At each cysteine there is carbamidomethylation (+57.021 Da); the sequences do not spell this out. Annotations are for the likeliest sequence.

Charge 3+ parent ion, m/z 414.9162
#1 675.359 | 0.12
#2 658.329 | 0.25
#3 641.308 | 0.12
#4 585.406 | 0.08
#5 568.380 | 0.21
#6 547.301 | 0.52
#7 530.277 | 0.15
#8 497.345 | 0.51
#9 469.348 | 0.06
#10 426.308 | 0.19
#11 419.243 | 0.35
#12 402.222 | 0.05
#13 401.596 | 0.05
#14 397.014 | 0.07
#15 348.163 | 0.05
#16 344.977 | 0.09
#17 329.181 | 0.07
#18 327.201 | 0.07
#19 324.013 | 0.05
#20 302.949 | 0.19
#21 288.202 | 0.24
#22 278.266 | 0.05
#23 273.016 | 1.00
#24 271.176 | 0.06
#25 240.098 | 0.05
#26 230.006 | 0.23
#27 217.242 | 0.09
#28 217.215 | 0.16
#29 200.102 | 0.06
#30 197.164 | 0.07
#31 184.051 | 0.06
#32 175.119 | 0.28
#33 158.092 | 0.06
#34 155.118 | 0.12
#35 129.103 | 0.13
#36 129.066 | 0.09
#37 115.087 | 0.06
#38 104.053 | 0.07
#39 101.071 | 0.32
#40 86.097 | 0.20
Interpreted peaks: 175.119 (y1), 288.202 (y2), 419.243 (y3), 547.301 (y4), 675.359 (y5), 426.308 (b4), 497.345 (b5), 568.380 (b6), 158.092 (y1-NH3), 271.176 (y2-NH3), 530.277 (y4-NH3), 658.329 (y5-NH3), 469.348 (a5), 200.102 (int. AQ), 327.201 (int. LAAA), 86.097 (imm. L/I), 101.071 (imm. Q), 104.053 (imm. M)
Putative peptide: KLLAAAQQMLR, probability 0.99
PTMs: none
Chemical formula: C54H99N17O14S
Share of listed intensity explained: 56%
Bonds covered: 7 of 10
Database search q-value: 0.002
From protein: Serine/threonine-protein kinase N3 (PKN3, Q6P5Z2)
Measured neutral mass: 1241.727 Da
Order not shown by the fragments: K1-A4

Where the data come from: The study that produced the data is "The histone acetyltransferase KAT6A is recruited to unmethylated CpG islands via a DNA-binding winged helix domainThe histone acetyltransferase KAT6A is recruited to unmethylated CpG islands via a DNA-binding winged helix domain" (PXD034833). The biological material was derived from Homo sapiens. Affinity purification–mass spectrometry to identify interaction partners of the histone acetyltransferase KAT6A. FLAG-HA-tagged wild-type KAT6A, a winged helix WH1 KQ-AA DNA-binding mutant and a FLAG-HA-GFP control were stably expressed in HEK293 cells and immunoprecipitated, in biological triplicates. Experimental condition: strain: HEK293; material: cells; extract: FLAG immunoprecipitation. The protein sample was treated with trypsin for digestion. Peptides were fragmented with HCD and the spectra were recorded on Q Exactive HF.